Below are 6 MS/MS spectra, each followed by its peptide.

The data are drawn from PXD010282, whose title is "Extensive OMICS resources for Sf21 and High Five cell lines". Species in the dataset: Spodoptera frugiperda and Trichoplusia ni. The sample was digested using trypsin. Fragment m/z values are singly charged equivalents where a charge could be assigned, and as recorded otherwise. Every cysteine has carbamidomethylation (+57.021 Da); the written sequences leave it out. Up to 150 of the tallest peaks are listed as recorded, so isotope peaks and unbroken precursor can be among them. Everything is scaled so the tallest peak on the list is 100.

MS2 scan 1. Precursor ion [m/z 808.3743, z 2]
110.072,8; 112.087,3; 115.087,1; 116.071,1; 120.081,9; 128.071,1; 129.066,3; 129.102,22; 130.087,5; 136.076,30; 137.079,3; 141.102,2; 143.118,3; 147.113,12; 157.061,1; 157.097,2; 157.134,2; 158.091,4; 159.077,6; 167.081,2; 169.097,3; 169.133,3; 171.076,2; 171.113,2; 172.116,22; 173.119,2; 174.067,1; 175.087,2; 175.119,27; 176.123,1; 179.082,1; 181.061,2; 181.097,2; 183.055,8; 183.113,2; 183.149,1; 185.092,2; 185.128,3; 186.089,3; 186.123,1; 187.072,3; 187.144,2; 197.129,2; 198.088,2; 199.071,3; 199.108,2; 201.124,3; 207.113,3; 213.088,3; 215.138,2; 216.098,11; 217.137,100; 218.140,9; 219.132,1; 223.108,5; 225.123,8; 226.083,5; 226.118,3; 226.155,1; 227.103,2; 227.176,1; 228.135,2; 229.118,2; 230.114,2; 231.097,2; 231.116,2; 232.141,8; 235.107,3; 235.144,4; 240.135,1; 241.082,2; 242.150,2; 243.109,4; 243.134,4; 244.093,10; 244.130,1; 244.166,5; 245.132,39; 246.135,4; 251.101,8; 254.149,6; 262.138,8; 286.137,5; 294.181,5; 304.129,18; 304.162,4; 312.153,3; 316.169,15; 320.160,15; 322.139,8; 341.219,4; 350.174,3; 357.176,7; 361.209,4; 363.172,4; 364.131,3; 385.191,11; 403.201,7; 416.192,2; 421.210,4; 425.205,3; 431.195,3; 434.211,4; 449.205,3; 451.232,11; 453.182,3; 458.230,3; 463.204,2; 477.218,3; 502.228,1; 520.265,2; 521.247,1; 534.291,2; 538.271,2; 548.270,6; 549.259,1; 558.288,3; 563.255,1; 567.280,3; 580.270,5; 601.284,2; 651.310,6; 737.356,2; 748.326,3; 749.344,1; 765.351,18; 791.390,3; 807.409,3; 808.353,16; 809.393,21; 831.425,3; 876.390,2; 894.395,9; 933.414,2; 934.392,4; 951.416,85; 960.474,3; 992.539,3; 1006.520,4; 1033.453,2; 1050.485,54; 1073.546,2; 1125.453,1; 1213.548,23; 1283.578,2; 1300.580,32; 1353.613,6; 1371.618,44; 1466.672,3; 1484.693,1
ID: MIASYVGENAEFER, 99%
Modifications: none; Explained intensity: 68%; Bond coverage: 13 of 13; From protein: Succinyl-CoA:3-ketoacid-coenzyme A transferase (LOC118262056, A0A2H1V2Q3); Residues: 112-125; Observed mass: 1614.734 Da
Ion assignments: 175.119 y1 +R, 304.162 y2 +E, 451.232 y3 +F, 580.270 y4 +E, 651.310 y5 +A, 765.351 y6 +N, 894.395 y7 +E, 951.416 y8 +G, 1050.485 y9 +V, 1213.548 y10 +Y, 1300.580 y11 +S, 1371.618 y12 +A, 1484.693 y13 +I, 245.132 b2 +MI, 316.169 b3 +A, 403.201 b4 +S, 158.091 y1-NH3, 748.326 y6-NH3, 876.390 y7-H2O, 933.414 y8-H2O, 934.392 y8-NH3, 1033.453 y9-NH3, 1353.613 y12-H2O, 385.191 b4-H2O, 217.137 a2, 129.102 int. VG-CO, 157.097 int. VG, 157.134 int. IA-CO, 159.077 int. AS, 185.128 int. IA, 186.089 int. NA, 187.072 int. GE, 216.098 int. EN-CO, 223.108 int. SY-CO, 226.083 int. EN-H2O, 244.093 int. EN, 251.101 int. SY, 286.137 int. VGE, 304.129 int. ASY-H2O, 320.160 int. YVG, 322.139 int. ASY, 350.174 int. SYV, 421.210 int. ASYV, 449.205 int. YVGE, 112.087 immonium R-NH3, 120.081 immonium F, 136.076 immonium Y, 137.079 immonium Y M+1, 176.123 y1 M+1, 218.140 a2 M+1, 246.135 b2 M+1

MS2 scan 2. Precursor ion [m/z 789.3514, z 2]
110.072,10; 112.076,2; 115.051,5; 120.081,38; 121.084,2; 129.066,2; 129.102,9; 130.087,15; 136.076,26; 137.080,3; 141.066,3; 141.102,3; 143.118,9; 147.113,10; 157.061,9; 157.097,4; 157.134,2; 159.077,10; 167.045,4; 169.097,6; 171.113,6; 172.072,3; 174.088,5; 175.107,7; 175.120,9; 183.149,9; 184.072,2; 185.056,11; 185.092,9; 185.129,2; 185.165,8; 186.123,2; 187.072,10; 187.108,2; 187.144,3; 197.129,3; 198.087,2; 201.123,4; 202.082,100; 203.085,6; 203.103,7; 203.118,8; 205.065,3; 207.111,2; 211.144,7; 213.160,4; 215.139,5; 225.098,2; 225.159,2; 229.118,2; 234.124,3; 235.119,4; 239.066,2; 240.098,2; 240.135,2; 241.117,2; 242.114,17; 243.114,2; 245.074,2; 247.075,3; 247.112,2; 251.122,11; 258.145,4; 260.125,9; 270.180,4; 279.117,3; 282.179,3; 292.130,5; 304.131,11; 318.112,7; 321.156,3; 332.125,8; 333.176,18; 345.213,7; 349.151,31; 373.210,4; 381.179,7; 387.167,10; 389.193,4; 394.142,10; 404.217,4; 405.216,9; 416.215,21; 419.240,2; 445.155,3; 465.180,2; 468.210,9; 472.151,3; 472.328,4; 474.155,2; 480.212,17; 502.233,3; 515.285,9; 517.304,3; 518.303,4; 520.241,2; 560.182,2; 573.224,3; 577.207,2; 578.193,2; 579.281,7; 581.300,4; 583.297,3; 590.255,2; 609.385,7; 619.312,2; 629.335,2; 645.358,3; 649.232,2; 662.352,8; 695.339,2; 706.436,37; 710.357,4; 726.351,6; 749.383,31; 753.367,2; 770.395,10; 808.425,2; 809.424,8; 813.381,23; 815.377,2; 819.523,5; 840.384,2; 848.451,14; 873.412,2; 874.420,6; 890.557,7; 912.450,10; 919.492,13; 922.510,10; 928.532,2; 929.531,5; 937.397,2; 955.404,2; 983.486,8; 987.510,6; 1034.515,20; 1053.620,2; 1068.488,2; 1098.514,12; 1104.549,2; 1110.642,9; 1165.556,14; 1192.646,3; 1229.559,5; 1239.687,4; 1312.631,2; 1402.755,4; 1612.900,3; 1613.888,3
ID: SNFMDAVSFVM[+15.9949]GEK, 99%
Modifications: oxidation on M11; Explained intensity: 48%; Bond coverage: 10 of 13; Observed mass: 1576.688 Da
Ion assignments: 147.113 y1 +K, 333.176 y3 +GE, 480.212 y4 +M[+15.9949], 579.281 y5 +V, 726.351 y6 +F, 813.381 y7 +S, 912.450 y8 +V, 983.486 y9 +A, 1229.559 y11 +MD, 202.082 b2 +SN, 349.151 b3 +F, 129.102 y1-H2O, 130.087 y1-NH3, 258.145 y2-H2O, 416.215 y4-CH4SO, 515.285 y5-CH4SO, 662.352 y6-CH4SO, 749.383 y7-CH4SO, 848.451 y8-CH4SO, 919.492 y9-CH4SO, 1034.515 y10-CH4SO, 1165.556 y11-CH4SO, 1312.631 y12-CH4SO, 184.072 b2-H2O, 185.056 b2-NH3, 332.125 b3-NH3, 577.207 b5-H2O, 578.193 b5-NH3, 649.232 b6-NH3, 174.088 a2, 321.156 a3, 304.131 int. VM[+15.9949]G, 318.112 int. MDA, 394.142 int. FMD, 405.216 int. AVSF, 465.180 int. FMDA, 120.081 immonium F, 121.084 immonium F M+1, 203.085 b2 M+1

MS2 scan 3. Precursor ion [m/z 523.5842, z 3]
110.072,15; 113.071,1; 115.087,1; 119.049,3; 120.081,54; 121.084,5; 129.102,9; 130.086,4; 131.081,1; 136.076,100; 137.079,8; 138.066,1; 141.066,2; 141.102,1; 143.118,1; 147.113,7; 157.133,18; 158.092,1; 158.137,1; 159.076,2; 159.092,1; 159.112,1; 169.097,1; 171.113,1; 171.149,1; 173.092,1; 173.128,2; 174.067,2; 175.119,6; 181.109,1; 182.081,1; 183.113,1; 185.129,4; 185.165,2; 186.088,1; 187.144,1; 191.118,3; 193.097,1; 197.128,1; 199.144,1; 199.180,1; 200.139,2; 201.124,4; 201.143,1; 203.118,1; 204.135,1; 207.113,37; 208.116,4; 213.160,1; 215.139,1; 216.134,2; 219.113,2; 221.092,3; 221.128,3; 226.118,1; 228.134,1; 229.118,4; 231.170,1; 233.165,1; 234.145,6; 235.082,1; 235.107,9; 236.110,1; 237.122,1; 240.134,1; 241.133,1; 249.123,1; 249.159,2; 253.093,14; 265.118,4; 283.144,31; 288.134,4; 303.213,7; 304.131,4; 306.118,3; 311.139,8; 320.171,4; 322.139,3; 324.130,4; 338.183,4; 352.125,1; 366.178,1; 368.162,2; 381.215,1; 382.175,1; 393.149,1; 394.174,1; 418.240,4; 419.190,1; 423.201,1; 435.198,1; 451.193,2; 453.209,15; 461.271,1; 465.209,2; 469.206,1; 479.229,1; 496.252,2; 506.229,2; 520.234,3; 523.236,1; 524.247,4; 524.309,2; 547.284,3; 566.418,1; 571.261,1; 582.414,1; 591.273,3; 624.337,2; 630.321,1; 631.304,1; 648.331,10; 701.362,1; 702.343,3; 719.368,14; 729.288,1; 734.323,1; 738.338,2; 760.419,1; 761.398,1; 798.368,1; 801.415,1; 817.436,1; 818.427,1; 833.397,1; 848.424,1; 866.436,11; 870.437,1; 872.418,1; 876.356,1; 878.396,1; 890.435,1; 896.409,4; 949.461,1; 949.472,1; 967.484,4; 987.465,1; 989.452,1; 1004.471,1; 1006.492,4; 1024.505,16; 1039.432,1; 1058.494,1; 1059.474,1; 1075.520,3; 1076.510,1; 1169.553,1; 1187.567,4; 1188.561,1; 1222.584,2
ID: AYFYGTFATEDRK, 99%
Modifications: none; Explained intensity: 65%; Bond coverage: 11 of 12; From protein: Probable enoyl-CoA hydratase, mitochondrial (LOC126912494, A0A9R0E7R2); Residues: 262-274; Observed mass: 1567.731 Da
Ion assignments: 147.113 y1 +K, 303.213 y2 +R, 418.240 y3 +D, 547.284 y4 +E, 648.331 y5 +T, 719.368 y6 +A, 866.436 y7 +F, 967.484 y8 +T, 1024.505 y9 +G, 1187.567 y10 +Y, 235.107 b2 +AY, 382.175 b3 +F, 129.102 y1-H2O, 130.086 y1-NH3, 630.321 y5-H2O, 631.304 y5-NH3, 701.362 y6-H2O, 702.343 y6-NH3, 848.424 y7-H2O, 949.472 y8-H2O, 1006.492 y9-H2O, 1169.553 y10-H2O, 207.113 a2, 131.081 int. GT-CO, 141.066 int. GT-H2O, 159.076 int. GT, 173.092 int. AT, 191.118 int. FA-CO, 193.097 int. YG-CO, 219.113 int. FA, 221.092 int. YG, 221.128 int. TF-CO, 249.123 int. TF, 283.144 int. YF-CO, 304.131 int. YGT-H2O, 311.139 int. YF, 322.139 int. YGT, 368.162 int. FYG, 469.206 int. FYGT, 120.081 immonium F, 136.076 immonium Y, 121.084 immonium F M+1, 137.079 immonium Y M+1, 208.116 a2 M+1, 236.110 b2 M+1, 1188.561 y10 M+1

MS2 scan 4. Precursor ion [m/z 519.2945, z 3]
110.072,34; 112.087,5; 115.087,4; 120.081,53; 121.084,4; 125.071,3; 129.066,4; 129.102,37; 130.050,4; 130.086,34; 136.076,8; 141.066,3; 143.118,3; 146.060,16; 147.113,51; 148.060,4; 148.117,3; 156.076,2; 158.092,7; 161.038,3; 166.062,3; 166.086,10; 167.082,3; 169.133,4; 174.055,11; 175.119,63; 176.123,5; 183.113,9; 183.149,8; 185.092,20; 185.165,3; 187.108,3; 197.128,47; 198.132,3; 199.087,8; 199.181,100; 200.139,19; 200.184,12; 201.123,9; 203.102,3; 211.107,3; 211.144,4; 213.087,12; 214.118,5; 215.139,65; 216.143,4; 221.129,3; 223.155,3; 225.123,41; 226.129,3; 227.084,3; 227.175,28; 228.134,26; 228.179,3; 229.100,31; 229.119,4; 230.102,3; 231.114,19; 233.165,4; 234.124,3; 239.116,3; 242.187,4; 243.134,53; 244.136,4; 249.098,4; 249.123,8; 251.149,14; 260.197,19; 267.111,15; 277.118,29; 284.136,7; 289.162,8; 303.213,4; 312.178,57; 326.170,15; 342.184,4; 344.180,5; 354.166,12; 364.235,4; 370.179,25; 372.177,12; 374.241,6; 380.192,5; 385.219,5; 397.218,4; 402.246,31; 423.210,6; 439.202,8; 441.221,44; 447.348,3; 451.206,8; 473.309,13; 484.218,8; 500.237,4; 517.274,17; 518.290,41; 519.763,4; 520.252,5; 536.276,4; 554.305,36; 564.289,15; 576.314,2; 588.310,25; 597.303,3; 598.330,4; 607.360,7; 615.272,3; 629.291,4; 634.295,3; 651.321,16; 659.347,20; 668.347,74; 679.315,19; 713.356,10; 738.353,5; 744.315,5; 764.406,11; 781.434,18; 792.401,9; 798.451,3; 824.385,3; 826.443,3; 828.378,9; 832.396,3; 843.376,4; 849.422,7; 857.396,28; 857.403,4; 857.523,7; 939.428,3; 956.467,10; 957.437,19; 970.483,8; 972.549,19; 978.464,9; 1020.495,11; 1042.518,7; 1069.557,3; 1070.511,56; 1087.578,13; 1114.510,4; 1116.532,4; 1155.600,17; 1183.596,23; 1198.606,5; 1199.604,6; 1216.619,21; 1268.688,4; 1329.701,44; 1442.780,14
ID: LLLEDDRIDVNIK, 99%
Modifications: none; Explained intensity: 22%; Bond coverage: 10 of 12; Observed mass: 1554.862 Da
Ion assignments: 147.113 y1 +K, 260.197 y2 +I, 374.241 y3 +N, 473.309 y4 +V, 857.523 y7 +RID, 972.549 y8 +D, 1087.578 y9 +D, 1216.619 y10 +E, 1329.701 y11 +L, 1442.780 y12 +L, 227.175 b2 +LL, 129.102 y1-H2O, 130.086 y1-NH3, 242.187 y2-H2O, 1069.557 y9-H2O, 1198.606 y10-H2O, 1199.604 y10-NH3, 199.181 a2, 385.219 int. DRI, 112.087 immonium R-NH3, 148.117 y1 M+1, 200.184 a2 M+1, 228.179 b2 M+1

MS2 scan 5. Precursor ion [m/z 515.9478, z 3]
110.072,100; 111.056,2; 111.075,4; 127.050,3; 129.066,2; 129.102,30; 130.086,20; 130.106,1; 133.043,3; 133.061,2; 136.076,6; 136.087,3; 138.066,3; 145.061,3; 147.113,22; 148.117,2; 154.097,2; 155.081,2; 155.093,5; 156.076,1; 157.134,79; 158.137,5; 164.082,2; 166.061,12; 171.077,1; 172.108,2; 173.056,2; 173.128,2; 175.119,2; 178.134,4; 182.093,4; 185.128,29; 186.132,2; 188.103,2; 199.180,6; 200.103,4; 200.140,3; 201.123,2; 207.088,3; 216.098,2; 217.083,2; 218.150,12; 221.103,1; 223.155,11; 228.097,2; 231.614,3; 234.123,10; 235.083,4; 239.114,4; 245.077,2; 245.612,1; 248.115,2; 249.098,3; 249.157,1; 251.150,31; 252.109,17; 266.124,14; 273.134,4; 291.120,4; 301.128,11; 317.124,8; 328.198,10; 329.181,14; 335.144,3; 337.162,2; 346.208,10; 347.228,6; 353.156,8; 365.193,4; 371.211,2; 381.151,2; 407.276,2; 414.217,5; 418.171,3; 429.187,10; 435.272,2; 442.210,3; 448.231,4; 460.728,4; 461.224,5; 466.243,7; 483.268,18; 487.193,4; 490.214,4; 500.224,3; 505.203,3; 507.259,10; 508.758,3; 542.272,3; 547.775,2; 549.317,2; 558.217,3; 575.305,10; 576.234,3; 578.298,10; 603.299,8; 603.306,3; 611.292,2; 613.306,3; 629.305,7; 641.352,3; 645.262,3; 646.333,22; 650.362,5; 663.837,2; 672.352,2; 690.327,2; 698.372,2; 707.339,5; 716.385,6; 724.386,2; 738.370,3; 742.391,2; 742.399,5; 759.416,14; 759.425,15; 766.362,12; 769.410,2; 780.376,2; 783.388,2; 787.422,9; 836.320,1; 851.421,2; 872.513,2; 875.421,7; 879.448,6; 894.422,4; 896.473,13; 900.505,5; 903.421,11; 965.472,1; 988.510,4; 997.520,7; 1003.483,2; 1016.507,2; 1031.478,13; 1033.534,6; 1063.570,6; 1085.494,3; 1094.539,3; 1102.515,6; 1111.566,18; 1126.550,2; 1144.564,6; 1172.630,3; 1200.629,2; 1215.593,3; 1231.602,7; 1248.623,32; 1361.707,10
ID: ALLHNTHLYHQAK, 99%
Modifications: none; Explained intensity: 69%; Bond coverage: 11 of 12; Observed mass: 1544.822 Da
Ion assignments: 147.113 y1 +K, 218.150 y2 +A, 346.208 y3 +Q, 483.268 y4 +H, 646.333 y5 +Y, 759.416 y6 +L, 896.473 y7 +H, 997.520 y8 +T, 1111.566 y9 +N, 1248.623 y10 +H, 1361.707 y11 +L, 185.128 b2 +AL, 435.272 b4 +LH, 549.317 b5 +N, 650.362 b6 +T, 787.422 b7 +H, 900.505 b8 +L, 1063.570 b9 +Y, 1200.629 b10 +H, 129.102 y1-H2O, 130.086 y1-NH3, 200.140 y2-H2O, 201.123 y2-NH3, 328.198 y3-H2O, 329.181 y3-NH3, 466.243 y4-NH3, 629.305 y5-NH3, 742.391 y6-NH3, 879.448 y7-NH3, 1094.539 y9-NH3, 547.775 y9-NH3 2+, 1231.602 y10-NH3, 672.352 y11-H2O 2+, 769.410 b7-H2O, 157.134 a2, 407.276 a4, 759.425 a7, 872.513 a8, 1172.630 a10, 172.108 int. QA-CO, 188.103 int. NT-CO, 200.103 int. QA, 216.098 int. NT, 221.103 int. TH-H2O, 223.155 int. LH-CO, 239.114 int. TH, 251.150 int. LH, 252.109 int. HN, 266.124 int. HQ, 273.134 int. YH-CO, 301.128 int. YH, 335.144 int. HNT-H2O, 337.162 int. HQA, 353.156 int. HNT, 365.193 int. LHN, 414.217 int. HLY, 429.187 int. YHQ, 490.214 int. HNTH, 500.224 int. YHQA, 542.272 int. LYHQ, 110.072 immonium H, 136.076 immonium Y, 111.075 immonium H M+1, 130.106 y1-H2O M+1, 148.117 y1 M+1, 158.137 a2 M+1, 186.132 b2 M+1

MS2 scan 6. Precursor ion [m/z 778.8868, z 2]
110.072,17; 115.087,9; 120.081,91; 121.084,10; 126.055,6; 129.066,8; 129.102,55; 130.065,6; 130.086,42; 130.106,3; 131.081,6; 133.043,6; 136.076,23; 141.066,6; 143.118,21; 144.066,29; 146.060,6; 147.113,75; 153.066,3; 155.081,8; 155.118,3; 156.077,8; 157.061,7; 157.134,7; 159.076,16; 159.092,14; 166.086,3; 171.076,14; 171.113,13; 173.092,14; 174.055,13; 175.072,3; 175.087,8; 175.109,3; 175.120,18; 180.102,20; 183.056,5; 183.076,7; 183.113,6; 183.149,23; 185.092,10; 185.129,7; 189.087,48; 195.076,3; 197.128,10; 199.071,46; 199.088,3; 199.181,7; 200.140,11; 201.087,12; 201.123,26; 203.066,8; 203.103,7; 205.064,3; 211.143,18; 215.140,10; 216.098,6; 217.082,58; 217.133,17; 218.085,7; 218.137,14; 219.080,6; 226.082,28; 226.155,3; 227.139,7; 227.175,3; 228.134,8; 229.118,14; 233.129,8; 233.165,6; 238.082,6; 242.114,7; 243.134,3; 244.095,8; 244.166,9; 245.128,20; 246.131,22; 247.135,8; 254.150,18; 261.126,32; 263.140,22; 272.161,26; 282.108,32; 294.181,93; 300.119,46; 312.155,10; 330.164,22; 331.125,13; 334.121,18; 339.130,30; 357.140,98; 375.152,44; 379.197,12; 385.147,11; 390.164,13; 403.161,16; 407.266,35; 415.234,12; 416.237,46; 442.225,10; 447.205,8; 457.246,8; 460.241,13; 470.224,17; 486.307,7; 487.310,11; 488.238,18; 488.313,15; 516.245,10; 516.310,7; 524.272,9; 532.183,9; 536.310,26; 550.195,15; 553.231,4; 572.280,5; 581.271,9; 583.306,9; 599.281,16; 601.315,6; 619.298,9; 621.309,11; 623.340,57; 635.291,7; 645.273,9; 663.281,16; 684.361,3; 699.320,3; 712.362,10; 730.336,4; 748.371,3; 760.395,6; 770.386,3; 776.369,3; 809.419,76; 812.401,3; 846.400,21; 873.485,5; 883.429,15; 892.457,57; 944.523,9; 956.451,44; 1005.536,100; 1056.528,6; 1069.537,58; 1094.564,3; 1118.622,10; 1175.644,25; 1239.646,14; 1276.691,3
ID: DTTGILM[+15.9949]WSEIFK, 99%
Modifications: oxidation on M7; Explained intensity: 62%; Bond coverage: 11 of 12; Observed mass: 1555.759 Da
Ion assignments: 147.113 y1 +K, 294.181 y2 +F, 407.266 y3 +I, 536.310 y4 +E, 623.340 y5 +S, 809.419 y6 +W, 956.451 y7 +M[+15.9949], 1069.537 y8 +L, 1239.646 y10 +GI, 217.082 b2 +DT, 375.152 b4 +TG, 488.238 b5 +I, 601.315 b6 +L, 129.102 y1-H2O, 130.086 y1-NH3, 892.457 y7-CH4SO, 1005.536 y8-CH4SO, 1118.622 y9-CH4SO, 1175.644 y10-CH4SO, 1276.691 y11-CH4SO, 712.362 y12-H2O 2+, 199.071 b2-H2O, 300.119 b3-H2O, 357.140 b4-H2O, 470.224 b5-H2O, 583.306 b6-H2O, 730.336 b7-H2O, 189.087 a2, 460.241 a5, 131.081 int. TG-CO, 141.066 int. TG-H2O, 143.118 int. GI-CO, 159.076 int. TG, 171.113 int. GI, 175.109 int. TT-CO, 185.092 int. TT-H2O, 199.181 int. IL-CO, 203.103 int. TT, 215.140 int. EI-CO, 227.175 int. IL, 243.134 int. EI, 254.150 int. TGI-H2O, 261.126 int. LM[+15.9949], 272.161 int. TGI, 312.155 int. SEI-H2O, 330.164 int. SEI, 334.121 int. M[+15.9949]W, 385.147 int. WSE-H2O, 403.161 int. WSE, 447.205 int. LM[+15.9949]W, 516.245 int. WSEI, 550.195 int. M[+15.9949]WSE, 120.081 immonium F, 159.092 immonium W, 121.084 immonium F M+1, 130.106 y1-H2O M+1, 218.085 b2 M+1